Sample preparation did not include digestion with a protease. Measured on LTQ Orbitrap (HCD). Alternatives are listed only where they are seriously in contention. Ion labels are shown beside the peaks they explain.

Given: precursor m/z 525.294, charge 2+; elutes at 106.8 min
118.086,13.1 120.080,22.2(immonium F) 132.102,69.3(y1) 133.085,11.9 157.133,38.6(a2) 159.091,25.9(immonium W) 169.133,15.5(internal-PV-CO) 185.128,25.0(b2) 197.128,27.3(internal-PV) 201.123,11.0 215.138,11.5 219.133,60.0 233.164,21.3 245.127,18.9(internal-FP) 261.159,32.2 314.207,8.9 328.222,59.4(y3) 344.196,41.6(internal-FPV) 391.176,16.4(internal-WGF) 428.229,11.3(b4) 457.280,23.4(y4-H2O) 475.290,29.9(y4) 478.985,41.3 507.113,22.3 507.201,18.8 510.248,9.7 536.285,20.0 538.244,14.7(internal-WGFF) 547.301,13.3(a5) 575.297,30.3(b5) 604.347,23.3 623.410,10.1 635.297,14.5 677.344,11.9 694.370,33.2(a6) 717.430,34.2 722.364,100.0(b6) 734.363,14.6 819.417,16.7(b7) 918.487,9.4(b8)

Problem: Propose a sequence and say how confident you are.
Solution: ALWGFFPVL
Confidence: 0.99

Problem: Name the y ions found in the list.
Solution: y1, y3 and y4.

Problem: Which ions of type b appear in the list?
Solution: b2, b4, b5, b6, b7 and b8.